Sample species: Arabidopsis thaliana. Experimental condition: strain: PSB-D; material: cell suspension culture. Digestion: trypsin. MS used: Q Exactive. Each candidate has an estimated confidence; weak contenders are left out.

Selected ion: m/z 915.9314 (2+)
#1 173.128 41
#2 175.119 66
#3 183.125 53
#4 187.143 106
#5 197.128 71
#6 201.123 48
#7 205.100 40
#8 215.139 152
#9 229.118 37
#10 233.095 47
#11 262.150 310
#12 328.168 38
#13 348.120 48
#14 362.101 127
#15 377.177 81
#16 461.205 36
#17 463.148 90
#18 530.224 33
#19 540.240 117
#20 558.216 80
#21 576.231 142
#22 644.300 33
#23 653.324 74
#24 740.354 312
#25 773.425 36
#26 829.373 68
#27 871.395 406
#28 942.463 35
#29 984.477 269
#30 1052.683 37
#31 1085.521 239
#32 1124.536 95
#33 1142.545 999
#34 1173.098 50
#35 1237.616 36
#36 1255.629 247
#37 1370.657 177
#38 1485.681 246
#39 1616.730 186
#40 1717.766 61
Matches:
#1 ITMDDLGTLMSLYDSR: 99%
Mods: none; Calculated monoisotopic mass: 1829.8539 Da; Bonds covered: 15 of 15; Observed mass: 1829.848 Da; Order not shown by the fragments: none
Interpreted peaks:
m/z 175.119: y1
m/z 262.150: y2
m/z 377.177: y3
m/z 540.240: y4
m/z 653.324: y5
m/z 740.354: y6
m/z 871.395: y7
m/z 984.477: y8
m/z 1085.521: y9
m/z 1142.545: y10
m/z 1255.629: y11
m/z 1370.657: y12
m/z 1485.681: y13
m/z 1616.730: y14
m/z 1717.766: y15
m/z 215.139: b2
m/z 461.205: b4
m/z 576.231: b5
m/z 1124.536: y10-H2O
m/z 1237.616: y11-H2O
m/z 197.128: b2-H2O
m/z 328.168: b3-H2O
m/z 558.216: b5-H2O
m/z 829.373: b8-H2O
m/z 942.463: b9-H2O
m/z 187.143: a2
m/z 173.128: int(SL-CO)
m/z 201.123: int(SL)
m/z 205.100: int(TM-CO)
m/z 229.118: int(DL)
m/z 233.095: int(TM)
m/z 348.120: int(TMD)
m/z 362.101: int(MDD)
m/z 463.148: int(TMDD)